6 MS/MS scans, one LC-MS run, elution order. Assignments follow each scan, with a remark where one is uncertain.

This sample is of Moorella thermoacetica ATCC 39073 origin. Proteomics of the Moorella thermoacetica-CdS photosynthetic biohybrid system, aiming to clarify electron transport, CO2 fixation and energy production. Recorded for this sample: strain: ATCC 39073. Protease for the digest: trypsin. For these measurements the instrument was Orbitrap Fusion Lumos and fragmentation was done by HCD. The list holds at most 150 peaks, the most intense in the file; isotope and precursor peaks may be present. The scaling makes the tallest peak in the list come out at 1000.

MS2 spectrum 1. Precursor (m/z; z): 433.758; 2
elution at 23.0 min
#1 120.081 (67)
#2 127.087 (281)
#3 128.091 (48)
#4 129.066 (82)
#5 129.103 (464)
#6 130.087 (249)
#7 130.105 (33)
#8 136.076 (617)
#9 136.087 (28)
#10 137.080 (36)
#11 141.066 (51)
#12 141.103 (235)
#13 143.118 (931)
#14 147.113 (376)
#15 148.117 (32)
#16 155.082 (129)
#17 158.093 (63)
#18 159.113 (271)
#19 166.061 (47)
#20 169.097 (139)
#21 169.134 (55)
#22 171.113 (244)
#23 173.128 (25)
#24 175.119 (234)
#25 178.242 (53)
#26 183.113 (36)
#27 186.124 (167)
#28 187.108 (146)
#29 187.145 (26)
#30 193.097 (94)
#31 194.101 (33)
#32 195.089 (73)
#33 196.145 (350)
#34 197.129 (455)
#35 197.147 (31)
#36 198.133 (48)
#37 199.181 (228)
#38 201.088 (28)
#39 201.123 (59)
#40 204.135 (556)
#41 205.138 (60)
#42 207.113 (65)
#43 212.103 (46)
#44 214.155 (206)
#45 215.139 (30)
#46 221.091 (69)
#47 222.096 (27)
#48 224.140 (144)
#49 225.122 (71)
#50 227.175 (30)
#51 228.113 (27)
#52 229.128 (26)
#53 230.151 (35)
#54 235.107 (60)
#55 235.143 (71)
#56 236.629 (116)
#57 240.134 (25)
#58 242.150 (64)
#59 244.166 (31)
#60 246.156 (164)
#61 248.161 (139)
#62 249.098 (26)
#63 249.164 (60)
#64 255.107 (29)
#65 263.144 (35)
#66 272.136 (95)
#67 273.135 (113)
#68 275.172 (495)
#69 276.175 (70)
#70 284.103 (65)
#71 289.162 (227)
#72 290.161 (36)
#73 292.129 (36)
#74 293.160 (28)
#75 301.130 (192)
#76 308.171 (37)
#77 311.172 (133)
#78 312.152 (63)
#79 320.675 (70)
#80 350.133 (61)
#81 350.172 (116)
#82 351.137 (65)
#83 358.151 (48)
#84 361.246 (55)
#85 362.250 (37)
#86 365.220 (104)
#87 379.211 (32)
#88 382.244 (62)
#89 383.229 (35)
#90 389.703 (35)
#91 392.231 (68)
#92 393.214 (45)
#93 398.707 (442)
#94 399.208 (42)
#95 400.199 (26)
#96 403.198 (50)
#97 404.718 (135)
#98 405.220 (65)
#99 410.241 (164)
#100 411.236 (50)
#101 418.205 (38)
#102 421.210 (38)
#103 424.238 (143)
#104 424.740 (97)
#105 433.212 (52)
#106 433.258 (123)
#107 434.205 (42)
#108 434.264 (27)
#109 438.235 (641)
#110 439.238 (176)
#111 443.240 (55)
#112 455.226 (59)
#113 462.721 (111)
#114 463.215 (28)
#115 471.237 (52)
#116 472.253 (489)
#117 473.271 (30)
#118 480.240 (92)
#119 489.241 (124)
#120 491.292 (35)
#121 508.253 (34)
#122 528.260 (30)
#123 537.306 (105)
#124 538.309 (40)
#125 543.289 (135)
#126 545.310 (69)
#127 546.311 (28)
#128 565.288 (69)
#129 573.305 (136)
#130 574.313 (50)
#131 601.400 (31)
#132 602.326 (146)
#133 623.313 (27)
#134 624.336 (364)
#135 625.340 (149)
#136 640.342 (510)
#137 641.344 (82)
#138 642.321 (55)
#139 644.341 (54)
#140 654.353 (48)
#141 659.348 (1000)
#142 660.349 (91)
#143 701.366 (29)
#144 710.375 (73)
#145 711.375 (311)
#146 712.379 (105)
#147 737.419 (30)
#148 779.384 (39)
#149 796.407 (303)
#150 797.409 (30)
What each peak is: y1 +R (175.119), y2 +A (246.156), y4 +PE (472.253), y4^2+ (236.629), y5 +A (543.289), y6 +P (640.342), y6^2+ (320.675), b2 +LI (227.175), y1-17 (158.093), y2-17 (229.128), y4-17 (455.226), y4-17^2+ (228.113), y5-18^2+ (263.144), y6-17 (623.313), a2 (199.181)
Rank 1: LIPAPEAR
Certainty: 0.90
Next best: none found
Likely also present: AVAVYHGLAENR (3+, m/z 433.90): b2 (171.113), b3 (242.150), y2 (289.162), y3 (418.205), y4 (489.241), y5 (602.326), b6 (641.344), y6 (659.348), y7 (796.407)

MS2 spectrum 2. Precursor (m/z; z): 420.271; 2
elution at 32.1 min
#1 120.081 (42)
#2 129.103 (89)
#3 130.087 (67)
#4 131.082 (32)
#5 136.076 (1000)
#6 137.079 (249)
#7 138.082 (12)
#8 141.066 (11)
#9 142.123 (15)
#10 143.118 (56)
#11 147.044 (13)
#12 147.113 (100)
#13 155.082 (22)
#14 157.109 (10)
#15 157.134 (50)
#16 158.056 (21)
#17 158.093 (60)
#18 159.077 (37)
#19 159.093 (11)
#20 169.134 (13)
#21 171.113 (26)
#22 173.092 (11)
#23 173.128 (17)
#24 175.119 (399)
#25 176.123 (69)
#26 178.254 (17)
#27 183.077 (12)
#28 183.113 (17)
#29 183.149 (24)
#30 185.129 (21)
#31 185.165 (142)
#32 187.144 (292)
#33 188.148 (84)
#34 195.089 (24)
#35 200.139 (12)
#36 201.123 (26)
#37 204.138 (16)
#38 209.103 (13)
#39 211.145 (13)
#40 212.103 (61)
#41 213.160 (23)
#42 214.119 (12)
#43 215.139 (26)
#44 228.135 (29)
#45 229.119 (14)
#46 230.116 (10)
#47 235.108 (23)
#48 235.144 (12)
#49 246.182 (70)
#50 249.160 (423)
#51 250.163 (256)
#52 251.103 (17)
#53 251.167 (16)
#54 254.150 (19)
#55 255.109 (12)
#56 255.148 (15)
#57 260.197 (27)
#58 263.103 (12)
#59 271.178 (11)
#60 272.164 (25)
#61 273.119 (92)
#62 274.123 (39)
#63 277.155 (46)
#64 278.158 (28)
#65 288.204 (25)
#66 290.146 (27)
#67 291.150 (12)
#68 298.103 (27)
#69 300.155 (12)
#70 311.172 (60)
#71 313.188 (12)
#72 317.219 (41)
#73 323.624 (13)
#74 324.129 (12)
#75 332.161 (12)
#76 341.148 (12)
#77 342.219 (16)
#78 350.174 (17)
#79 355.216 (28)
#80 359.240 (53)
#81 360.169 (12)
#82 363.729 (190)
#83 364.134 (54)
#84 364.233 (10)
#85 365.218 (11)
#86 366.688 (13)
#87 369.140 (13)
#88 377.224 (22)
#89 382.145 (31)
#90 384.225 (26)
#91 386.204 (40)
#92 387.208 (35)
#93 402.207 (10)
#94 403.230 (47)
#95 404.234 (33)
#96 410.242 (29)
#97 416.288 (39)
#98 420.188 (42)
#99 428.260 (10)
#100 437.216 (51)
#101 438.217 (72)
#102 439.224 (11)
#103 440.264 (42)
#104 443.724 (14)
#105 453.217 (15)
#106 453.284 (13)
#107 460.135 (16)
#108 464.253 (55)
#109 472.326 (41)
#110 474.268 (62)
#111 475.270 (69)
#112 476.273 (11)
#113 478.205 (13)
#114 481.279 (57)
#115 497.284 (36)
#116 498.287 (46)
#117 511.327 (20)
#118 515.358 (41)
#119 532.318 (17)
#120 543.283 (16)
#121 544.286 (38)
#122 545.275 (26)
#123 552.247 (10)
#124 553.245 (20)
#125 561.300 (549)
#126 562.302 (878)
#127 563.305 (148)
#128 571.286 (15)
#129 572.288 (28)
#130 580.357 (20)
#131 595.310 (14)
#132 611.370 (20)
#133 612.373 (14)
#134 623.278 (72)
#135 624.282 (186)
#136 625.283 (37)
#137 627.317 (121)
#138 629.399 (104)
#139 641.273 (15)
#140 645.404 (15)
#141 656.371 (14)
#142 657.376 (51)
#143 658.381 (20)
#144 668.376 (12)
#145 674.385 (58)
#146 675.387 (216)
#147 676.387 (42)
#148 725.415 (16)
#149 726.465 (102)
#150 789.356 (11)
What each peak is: y1 +K (147.113), y2 +V (246.182), y3 +A (317.219), y4 +V (416.288), y5 +V (515.358), y6 +N (629.399), y7^2+ +P (363.729), b2 +IP (211.145), y1-18 (129.103), y1-17 (130.087), y7-17^2+ (355.216), a2 (183.149), y7^2+ iso1 (364.233)
Rank 1: IPNVVAVK
Certainty: 0.90
Next best: none found
Likely also present: YLSALDR (2+, m/z 419.23): y1 (175.119), b2 (277.155), y2 (290.146), y3 (403.230), y4 (474.268), y5 (561.300), y6 (674.385)

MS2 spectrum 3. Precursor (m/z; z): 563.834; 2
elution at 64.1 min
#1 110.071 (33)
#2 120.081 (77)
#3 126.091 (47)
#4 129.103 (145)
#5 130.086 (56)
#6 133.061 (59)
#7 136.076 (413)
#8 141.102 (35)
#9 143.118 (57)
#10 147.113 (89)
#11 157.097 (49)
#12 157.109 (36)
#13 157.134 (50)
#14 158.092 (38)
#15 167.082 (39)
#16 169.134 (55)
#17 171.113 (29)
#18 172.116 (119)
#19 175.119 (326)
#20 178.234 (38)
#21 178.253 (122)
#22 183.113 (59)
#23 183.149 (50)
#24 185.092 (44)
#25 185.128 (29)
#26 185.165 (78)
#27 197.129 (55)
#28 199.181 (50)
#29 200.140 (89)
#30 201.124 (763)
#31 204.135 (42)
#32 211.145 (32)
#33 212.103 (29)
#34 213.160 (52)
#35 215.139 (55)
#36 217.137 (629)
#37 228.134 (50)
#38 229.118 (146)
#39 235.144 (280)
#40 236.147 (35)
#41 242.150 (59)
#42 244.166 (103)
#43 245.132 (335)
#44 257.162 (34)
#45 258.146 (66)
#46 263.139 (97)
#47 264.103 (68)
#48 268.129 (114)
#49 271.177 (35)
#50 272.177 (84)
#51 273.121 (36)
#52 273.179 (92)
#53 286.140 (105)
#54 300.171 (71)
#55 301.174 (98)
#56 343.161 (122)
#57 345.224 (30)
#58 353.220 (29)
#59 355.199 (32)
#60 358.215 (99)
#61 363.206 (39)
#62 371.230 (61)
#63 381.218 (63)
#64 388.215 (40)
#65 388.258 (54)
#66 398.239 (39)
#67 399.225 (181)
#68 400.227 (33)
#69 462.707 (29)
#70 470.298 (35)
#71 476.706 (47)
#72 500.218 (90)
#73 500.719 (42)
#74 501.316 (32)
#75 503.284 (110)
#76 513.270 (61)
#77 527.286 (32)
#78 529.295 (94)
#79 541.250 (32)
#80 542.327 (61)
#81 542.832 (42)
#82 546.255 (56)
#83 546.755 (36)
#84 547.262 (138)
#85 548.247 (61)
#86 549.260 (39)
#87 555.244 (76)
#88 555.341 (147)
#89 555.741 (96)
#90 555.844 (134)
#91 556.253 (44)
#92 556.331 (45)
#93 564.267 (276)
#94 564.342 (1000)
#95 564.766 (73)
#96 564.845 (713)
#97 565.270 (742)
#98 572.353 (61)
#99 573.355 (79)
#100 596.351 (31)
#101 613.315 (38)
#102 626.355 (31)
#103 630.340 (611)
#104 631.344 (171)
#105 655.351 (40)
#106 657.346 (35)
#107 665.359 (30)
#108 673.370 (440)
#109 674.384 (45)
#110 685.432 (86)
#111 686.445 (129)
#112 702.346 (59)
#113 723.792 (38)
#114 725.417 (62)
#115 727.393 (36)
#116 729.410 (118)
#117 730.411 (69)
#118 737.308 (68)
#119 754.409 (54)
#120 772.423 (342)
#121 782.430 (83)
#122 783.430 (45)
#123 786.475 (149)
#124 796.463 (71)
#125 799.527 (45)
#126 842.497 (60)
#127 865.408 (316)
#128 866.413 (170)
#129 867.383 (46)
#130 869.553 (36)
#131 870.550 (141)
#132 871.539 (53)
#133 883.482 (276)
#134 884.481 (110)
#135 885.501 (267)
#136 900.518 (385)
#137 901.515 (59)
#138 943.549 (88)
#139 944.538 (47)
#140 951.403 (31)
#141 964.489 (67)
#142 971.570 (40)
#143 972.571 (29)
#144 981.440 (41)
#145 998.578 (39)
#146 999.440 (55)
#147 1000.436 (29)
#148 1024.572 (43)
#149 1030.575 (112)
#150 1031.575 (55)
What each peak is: y1 +R (175.119), y3 +GL (345.224), y5 +GV (501.316), y6 +A (572.353), y7 +L (685.432), y9 +AI (869.553), b6 (626.355), b8 +GV (782.430), y1-18 (157.109), y1-17 (158.092), y2-17 (271.177), b7-18 (665.359), b8 iso1 (783.430)
Rank 1: QEAILAGVGLR
Certainty: 0.60
Next best: none found

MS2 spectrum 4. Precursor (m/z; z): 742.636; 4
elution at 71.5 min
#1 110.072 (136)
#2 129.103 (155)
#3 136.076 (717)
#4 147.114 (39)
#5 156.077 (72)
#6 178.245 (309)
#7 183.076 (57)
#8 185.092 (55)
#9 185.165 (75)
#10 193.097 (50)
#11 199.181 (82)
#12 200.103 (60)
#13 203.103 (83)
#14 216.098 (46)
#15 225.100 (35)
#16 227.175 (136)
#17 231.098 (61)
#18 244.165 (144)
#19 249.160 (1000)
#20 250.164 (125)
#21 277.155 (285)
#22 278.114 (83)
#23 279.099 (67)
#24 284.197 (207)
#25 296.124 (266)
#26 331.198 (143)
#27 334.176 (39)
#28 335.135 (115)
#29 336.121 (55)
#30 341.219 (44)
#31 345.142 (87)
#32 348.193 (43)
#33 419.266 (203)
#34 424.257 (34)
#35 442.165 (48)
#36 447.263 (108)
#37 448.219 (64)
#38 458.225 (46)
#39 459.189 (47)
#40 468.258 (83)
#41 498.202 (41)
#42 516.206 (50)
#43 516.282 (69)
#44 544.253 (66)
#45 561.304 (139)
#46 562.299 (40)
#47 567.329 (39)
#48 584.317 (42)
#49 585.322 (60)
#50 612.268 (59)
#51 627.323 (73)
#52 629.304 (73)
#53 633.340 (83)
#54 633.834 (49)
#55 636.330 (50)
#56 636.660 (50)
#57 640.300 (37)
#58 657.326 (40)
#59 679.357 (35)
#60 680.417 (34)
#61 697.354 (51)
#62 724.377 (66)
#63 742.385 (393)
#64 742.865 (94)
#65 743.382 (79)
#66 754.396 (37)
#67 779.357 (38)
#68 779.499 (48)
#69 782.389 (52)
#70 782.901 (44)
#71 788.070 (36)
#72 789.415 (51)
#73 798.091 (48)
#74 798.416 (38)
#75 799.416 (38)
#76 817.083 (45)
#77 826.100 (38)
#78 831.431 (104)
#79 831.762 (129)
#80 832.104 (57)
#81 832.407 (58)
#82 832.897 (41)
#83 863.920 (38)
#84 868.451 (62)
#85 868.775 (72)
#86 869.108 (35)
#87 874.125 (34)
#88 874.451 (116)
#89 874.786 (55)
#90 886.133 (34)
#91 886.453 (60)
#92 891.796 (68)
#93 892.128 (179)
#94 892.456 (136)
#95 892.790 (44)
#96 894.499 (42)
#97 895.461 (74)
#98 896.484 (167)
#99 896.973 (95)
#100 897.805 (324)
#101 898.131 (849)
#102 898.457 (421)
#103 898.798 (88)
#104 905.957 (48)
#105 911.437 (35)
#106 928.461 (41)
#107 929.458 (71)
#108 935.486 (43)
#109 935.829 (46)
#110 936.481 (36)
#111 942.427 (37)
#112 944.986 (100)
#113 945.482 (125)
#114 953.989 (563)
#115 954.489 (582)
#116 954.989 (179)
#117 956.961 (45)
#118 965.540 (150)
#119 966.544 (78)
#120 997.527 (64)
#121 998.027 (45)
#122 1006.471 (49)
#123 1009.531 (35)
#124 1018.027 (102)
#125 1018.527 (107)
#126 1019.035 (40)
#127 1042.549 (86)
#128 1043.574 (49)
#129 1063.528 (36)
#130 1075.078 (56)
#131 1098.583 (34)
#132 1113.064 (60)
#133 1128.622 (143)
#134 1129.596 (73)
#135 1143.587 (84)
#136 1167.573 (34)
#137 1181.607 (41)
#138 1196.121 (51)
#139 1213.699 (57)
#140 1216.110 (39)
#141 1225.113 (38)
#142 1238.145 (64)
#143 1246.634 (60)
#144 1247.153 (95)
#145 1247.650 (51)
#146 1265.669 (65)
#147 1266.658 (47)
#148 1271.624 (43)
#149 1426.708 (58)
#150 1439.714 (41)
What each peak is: y1 +K (147.114), y2 +P (244.165), y3 +S (331.198), y4 +H (468.258), y5 +V (567.329), y6 +L (680.417), y8 +DV (894.499), y9 +A (965.540), y10 +Y (1128.622), y11 +H (1265.669), y11^2+ (633.340), y13^2+ +IE (754.396), y18^2+ (953.989), y18^3+ (636.330), y19^2+ +K (1018.027), y22^2+ +NEL (1196.121), y23^2+ +T (1246.634), y23^3+ (831.431), y24^3+ +Q (874.125), y25^3+ +A (897.805), y26^3+ +I (935.486), b2 +YI (277.155), b3 +A (348.193), y1-18 (129.103), y14-17^2+ (789.415), y16-17^2+ (868.451), y18-18^2+ (944.986), y23-17^2+ (1238.145), b9-18 (1043.574), a2 (249.160), int. SP (185.092), int. AQ (200.103), int. TN (216.098), int. HS (225.100), int. TNE (345.142), int. TNEL (458.225), immonium H (110.072), immonium Y (136.076), a2 iso1 (250.164), y18^3+ iso1 (636.660), y23^3+ iso1 (831.762), y23^3+ iso2 (832.104), y18-18^2+ iso1 (945.482), y18^2+ iso1 (954.489), y18^2+ iso2 (954.989), y9 iso1 (966.544), y19^2+ iso1 (1018.527), y19^2+ iso2 (1019.035)
Rank 1: YIAQTNELKPGGTSIEHYADVLVHSPK
Certainty: 0.99
Next best: none found

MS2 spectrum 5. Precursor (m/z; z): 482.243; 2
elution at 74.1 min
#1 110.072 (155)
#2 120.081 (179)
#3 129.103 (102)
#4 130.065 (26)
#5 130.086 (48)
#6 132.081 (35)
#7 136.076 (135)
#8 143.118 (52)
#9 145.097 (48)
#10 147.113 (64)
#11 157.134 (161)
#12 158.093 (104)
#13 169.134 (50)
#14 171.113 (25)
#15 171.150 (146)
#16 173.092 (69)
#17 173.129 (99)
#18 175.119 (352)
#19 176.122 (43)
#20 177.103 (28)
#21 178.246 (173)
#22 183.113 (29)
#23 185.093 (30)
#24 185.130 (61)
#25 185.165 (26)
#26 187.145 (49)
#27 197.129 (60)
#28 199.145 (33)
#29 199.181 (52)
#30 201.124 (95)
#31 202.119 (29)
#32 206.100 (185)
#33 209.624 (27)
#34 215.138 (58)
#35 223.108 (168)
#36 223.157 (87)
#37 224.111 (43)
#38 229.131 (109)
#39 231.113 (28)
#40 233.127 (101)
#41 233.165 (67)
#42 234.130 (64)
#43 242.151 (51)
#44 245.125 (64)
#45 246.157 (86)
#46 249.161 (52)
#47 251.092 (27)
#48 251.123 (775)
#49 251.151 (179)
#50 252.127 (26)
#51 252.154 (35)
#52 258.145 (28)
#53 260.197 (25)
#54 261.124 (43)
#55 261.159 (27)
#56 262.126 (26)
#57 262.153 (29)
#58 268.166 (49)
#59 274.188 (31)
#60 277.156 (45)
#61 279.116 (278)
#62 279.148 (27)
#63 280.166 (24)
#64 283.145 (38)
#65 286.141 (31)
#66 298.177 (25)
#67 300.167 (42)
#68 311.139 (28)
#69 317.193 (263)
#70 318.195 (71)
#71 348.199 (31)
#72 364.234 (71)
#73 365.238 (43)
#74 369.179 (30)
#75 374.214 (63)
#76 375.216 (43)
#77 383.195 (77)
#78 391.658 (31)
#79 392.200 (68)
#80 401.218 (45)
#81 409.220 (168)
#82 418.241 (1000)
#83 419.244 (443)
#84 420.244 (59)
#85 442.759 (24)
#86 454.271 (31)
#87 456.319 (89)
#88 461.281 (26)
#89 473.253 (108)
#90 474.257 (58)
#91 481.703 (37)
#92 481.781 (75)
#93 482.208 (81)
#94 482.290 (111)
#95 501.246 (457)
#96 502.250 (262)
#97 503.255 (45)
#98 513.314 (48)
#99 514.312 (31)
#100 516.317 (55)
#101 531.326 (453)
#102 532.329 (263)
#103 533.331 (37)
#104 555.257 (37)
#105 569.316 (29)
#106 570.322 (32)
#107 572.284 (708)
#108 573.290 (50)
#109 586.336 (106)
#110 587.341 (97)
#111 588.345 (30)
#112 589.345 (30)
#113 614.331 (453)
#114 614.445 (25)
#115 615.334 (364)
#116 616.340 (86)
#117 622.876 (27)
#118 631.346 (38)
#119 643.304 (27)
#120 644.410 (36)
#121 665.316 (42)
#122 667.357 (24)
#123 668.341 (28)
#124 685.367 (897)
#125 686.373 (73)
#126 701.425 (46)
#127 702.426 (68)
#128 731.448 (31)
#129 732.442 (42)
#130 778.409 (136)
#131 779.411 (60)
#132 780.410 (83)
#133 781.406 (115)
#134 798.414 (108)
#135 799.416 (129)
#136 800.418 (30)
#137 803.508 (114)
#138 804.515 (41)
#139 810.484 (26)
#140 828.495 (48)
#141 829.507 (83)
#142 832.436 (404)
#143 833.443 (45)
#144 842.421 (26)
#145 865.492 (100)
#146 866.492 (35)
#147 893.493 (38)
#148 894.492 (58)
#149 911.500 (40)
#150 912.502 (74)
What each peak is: y1 +R (175.119), y2 +S (262.153), y3 +F (409.220), y4 +Y (572.284), y5 +I (685.367), y6 +F (832.436), b2 +MF (279.116), b3 +I (392.200), y1-17 (158.093), y2-17 (245.125), y5-18 (667.357), y5-17 (668.341), a2 (251.123), immonium F (120.081), immonium Y (136.076), y1 iso1 (176.122), a2 iso1 (252.127), y4 iso1 (573.290), y5 iso1 (686.373), y6 iso1 (833.443)
Rank 1: MFIYFSR
Certainty: 0.99
Next best: none found
Likely also present: SYLHIPSIITAAR (3+, m/z 481.28): y2 (246.157), y3 (317.193), y4 (418.241), b4 (501.246), y5 (531.326), b5 (614.331), y6 (644.410), b7 (798.414), y8 (828.495), b8 (911.500)

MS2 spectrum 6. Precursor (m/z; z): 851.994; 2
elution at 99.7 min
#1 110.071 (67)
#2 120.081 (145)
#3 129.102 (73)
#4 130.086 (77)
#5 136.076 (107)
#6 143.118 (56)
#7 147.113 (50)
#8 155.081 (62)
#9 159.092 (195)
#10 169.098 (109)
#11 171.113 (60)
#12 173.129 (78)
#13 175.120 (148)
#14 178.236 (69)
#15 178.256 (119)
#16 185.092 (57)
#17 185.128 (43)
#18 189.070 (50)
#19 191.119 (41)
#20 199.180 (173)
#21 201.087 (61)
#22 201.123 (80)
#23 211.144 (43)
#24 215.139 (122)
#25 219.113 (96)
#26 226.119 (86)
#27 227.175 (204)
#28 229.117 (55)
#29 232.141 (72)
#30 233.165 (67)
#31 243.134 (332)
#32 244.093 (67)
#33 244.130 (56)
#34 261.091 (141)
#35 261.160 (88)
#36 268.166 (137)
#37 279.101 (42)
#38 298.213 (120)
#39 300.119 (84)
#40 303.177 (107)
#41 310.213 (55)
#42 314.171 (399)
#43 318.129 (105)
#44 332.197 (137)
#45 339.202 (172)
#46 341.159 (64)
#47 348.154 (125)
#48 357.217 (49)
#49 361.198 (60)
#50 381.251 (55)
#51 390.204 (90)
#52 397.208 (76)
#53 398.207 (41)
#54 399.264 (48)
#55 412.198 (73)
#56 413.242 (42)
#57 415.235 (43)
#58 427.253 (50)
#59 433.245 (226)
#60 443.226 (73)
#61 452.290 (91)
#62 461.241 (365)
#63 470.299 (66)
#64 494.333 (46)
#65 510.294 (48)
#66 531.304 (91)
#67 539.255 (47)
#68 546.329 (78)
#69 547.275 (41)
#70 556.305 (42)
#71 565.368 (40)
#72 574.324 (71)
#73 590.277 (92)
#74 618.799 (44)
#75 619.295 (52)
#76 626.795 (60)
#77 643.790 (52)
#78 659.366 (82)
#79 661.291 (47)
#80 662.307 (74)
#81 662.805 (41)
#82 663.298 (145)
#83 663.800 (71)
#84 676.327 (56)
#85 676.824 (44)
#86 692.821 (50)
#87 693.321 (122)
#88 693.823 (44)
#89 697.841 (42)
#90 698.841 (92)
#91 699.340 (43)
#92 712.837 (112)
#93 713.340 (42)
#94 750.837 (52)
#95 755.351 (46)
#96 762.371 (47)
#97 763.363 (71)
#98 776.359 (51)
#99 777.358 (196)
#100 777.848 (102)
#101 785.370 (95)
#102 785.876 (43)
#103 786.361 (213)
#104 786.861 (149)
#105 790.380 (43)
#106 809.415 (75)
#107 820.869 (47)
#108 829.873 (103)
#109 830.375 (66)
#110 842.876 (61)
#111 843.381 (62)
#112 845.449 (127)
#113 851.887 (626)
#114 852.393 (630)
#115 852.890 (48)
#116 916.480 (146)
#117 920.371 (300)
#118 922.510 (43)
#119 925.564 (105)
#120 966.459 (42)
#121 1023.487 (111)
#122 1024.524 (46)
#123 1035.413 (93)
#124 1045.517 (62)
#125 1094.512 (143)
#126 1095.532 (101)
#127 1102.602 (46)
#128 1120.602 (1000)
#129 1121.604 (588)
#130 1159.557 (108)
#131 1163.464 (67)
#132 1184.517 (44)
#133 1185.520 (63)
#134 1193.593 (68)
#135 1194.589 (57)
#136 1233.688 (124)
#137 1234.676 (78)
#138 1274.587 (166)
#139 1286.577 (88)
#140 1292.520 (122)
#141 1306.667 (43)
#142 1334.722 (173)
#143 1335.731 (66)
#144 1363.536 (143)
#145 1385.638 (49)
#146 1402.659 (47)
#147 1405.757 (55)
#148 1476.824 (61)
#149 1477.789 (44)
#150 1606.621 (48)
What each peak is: y1 +R (175.120), y2 +G (232.141), y7 (809.415), y8 +L (922.510), y10 +PT (1120.602), y11 +L (1233.688), y12 +T (1334.722), y13 +A (1405.757), y14 +A (1476.824), b2 +LL (227.175), b3 +A (298.213), b5 +AT (470.299), y10-18 (1102.602), y12-17^2+ (659.366), b5-18 (452.290), b6-18 (565.368), a2 (199.180), int. AAT-18 (226.119), int. AAT (244.130), int. LTLA (399.264), int. TLPT (413.242), immonium Y (136.076), y10 iso1 (1121.604), y12 iso1 (1335.731)
Rank 1: LLAATLPTLTLAYEGR
Certainty: 0.99
Next best: none found